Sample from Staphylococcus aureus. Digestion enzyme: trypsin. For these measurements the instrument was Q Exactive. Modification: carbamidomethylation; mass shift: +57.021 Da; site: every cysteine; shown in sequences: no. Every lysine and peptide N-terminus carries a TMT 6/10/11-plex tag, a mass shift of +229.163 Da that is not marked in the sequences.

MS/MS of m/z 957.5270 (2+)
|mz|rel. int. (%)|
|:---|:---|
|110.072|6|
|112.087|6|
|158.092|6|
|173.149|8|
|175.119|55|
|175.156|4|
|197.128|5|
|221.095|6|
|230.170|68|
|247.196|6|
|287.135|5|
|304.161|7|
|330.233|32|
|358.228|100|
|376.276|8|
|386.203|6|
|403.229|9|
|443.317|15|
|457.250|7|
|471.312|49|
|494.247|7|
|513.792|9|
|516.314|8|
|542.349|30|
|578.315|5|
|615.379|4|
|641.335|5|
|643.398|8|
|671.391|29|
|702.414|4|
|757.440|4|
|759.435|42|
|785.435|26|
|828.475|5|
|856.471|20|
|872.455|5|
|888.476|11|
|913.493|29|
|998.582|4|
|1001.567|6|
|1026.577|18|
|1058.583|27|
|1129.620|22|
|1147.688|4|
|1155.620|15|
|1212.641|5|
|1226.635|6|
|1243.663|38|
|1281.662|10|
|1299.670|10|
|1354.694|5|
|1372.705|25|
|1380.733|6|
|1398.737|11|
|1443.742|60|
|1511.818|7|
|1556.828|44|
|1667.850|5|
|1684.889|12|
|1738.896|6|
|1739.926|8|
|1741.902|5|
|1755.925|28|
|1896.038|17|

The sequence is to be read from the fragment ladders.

The neutral mass of the precursor (m/z 957.5270, 2+) is 1913.039 Da.

From the C-terminus, the y series, with water plus one proton (19.018) as its origin:
y1 175.119: +156.101 = R
y2 304.161: +129.042 = E
y3 403.229: +99.068 = V
y4 516.314: +113.085 = L/I
y5 615.379: +99.065 = V
y6 702.414: +87.035 = S
y7 759.435: +57.021 = G
y8 888.476: +129.041 = E
y9 1001.567: +113.091 = L/I
y10 1058.583: +57.016 = G
y11 1129.620: +71.037 = A
y12 1243.663: +114.043 = N
y13 1372.705: +129.042 = E
y14 1443.742: +71.037 = A
y15 1556.828: +113.086 = L/I
Last y ion to whole peptide (MH+): 357.22 = Q with the terminal +229.16

b ladder from the N-terminus, baseline proton = 1.007:
b1 358.228: +357.221 = Q with the terminal +229.16
b2 471.312: +113.084 = L/I
b3 542.349: +71.037 = A
b4 671.391: +129.042 = E
b5 785.435: +114.044 = N
b6 856.471: +71.036 = A
b7 913.493: +57.022 = G
b8 1026.577: +113.084 = L/I
b9 1155.620: +129.043 = E
b10 1212.641: +57.021 = G
b11 1299.670: +87.029 = S
b12 1398.737: +99.067 = V
b13 1511.818: +113.081 = L/I
b15 1739.926: +228.108 = perhaps D + L/I, or E + V, or M + P (order unknown)
(MH+ - H2O) less the final b ion: 156.11 = R

The matched sequence, QIAENAGLEGSVIVER, has a theoretical mass of 1913.042 Da. Note that the steps do not separate L from I.

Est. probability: 99%
What each peak is: immonium R-NH3 (112.087); y1-NH3 (158.092); y1 (175.119); tag ion (230.170); y2-NH3 (287.135); y2 (304.161); a1 (330.233); b1 (358.228); y3-NH3 (386.203); y3 (403.229); a2 (443.317); b2 (471.312); y4 (516.314); b3 (542.349); y5 (615.379); a4 (643.398); b4 (671.391); y6 (702.414); a5 (757.440); y7 (759.435); b5 (785.435); a6 (828.475); b6 (856.471); y8 (888.476); b7 (913.493); a8 (998.582); y9 (1001.567); b8 (1026.577); y10 (1058.583); y11 (1129.620); b9 (1155.620); b10 (1212.641); y12-NH3 (1226.635); y12 (1243.663); b11-H2O (1281.662); b11 (1299.670); y13-H2O (1354.694); y13 (1372.705); b12-H2O (1380.733); b12 (1398.737); y14 (1443.742); b13 (1511.818); y15 (1556.828); b15 (1739.926)